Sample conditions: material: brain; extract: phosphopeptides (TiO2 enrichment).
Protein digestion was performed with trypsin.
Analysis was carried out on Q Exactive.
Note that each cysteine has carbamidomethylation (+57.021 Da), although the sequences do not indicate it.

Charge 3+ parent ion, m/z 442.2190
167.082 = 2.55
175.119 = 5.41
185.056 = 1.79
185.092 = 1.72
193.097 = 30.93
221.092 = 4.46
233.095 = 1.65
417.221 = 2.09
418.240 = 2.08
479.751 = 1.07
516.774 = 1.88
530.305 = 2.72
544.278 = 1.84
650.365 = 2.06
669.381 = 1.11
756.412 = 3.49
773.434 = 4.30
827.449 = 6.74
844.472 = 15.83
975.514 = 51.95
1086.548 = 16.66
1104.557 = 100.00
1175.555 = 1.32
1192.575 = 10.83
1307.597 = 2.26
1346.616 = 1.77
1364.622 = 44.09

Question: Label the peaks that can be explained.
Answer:
ion	m/z
y1 +R	175.119
y3 +NQ	417.221
y4 +I	530.305
y6 +SR	773.434
y7 +A	844.472
y8 +M	975.514
y9 +E	1104.557
b2 +GY	221.092
y5-NH3	669.381
y6-NH3	756.412
y7-NH3	827.449
y8-NH3++	479.751
y9-H2O	1086.548
a2	193.097

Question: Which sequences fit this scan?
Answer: GYEMASRINQR (confidence 99%)

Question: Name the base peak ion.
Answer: Ion y9 is the peak at m/z 1104.557: the last 9 residues (EMASRINQR), charge 1+.